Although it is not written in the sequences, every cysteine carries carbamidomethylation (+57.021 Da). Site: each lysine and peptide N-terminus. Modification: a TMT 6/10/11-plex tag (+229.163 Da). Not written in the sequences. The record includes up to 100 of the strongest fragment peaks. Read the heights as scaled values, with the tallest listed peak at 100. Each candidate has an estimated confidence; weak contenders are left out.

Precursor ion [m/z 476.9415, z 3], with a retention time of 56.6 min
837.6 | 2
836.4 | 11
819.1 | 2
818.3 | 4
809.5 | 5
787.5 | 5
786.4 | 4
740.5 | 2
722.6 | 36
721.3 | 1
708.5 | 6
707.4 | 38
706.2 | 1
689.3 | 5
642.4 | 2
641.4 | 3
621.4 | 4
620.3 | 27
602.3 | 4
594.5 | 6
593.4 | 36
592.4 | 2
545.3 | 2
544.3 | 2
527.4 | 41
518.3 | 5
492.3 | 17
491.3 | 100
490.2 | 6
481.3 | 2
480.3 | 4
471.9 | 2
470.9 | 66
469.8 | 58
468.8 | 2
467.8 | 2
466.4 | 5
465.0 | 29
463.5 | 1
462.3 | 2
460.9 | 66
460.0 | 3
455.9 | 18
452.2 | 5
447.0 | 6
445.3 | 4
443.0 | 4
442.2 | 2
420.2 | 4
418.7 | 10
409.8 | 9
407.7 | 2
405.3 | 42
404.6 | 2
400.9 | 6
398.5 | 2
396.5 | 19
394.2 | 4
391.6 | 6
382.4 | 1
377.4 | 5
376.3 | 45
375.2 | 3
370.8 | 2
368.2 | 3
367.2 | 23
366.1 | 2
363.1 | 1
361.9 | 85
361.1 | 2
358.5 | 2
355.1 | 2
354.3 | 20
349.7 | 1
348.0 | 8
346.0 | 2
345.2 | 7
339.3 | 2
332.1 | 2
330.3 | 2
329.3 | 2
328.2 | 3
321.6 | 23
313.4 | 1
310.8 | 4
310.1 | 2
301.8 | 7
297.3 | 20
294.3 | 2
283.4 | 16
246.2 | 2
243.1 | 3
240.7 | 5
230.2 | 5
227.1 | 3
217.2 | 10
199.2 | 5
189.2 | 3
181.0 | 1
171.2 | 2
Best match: HLLESEDK, probability 0.99
Mods: only the fixed ones
Bond coverage: 7 of 7
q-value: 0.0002
Organism: Paratrimastix pyriformis
Observed mass: 1427.803 Da
Marked peaks:
- b3++, 297.3
- y4++, 354.3
- b4++, 361.9
- b1+, 367.2
- b1+ 13C, 368.2
- y1+, 376.3
- y1+ 13C, 377.4
- b5-H2O++, 396.5
- b5++, 405.3
- y5-H2O++, 409.8
- y5++, 418.7
- b6-H2O++, 460.9
- b6++, 469.8
- p-H2O+++, 470.9
- b2+, 480.3
- y2+, 491.3
- y2+ 13C, 492.3
- b7++, 527.4
- b3+, 593.4
- b3+ 13C, 594.5
- y3+, 620.3
- y3+ 13C, 621.4
- y4+, 707.4
- y4+ 13C, 708.5
- b5+, 809.5
- y5+, 836.4
- y5+ 13C, 837.6

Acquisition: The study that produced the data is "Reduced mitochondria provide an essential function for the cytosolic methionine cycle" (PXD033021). The material is from Paratrimastix pyriformis. The digestion used trypsin. How were the spectra acquired? On Orbitrap Fusion, using CID. Expect fragment mass errors of up to 0.5 m/z.